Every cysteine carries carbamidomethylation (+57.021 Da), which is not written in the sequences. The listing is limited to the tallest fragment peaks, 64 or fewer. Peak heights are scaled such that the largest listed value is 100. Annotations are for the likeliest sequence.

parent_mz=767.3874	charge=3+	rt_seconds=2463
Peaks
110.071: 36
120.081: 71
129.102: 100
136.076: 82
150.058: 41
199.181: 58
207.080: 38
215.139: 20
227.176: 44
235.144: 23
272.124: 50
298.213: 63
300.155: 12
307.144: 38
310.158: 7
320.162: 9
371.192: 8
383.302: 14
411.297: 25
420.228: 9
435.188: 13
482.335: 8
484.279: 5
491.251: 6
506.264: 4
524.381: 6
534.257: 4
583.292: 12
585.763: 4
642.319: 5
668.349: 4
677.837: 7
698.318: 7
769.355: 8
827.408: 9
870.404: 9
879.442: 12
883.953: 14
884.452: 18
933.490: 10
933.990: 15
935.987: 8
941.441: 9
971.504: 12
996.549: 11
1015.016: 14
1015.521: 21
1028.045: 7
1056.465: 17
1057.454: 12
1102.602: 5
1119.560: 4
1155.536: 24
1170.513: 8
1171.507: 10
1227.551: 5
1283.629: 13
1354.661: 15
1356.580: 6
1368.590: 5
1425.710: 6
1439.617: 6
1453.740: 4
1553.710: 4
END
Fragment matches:
307.144	y2 +CK
420.228	y3 +I
583.292	y4 +Y
698.318	y5 +D
769.355	y6 +A
870.404	y7 +T
941.441	y8 +A
1056.465	y9 +D
1155.536	y10 +V
1283.629	y11 +K
642.319	y11^2
1354.661	y12 +A
677.837	y12^2
1425.710	y13 +A
827.408	y15^2 +DL
883.953	y16^2 +L
933.490	y17^2 +V
1015.016	y18^2 +Y
272.124	b3 +DGV
435.188	b4 +Y
534.257	b5 +V
129.102	y1-H2O
506.264	a5
300.155	int. DLA
320.162	int. GVY
371.192	int. DLAA
491.251	int. YVLD
136.076	imm. Y
884.452	y16^2+i
933.990	y17^2+i
1015.521	y18^2+i
Candidate peptides:
#1 DGVYVLDLAAKVDATADYICK (confidence 99%)
Molecular formula: C102H162N24O34S
Precursor mass error: -0.1 ppm
Intensity explained: 49%
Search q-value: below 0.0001
Precursor neutral mass: 2299.140 Da
Stretches of unproven order: D1-V3, D7-L8, C20-K21

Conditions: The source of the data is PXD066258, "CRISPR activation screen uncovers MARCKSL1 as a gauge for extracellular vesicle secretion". The biological source of the sample is Homo sapiens. enzyme=trypsin. Fragmentation technique: HCD.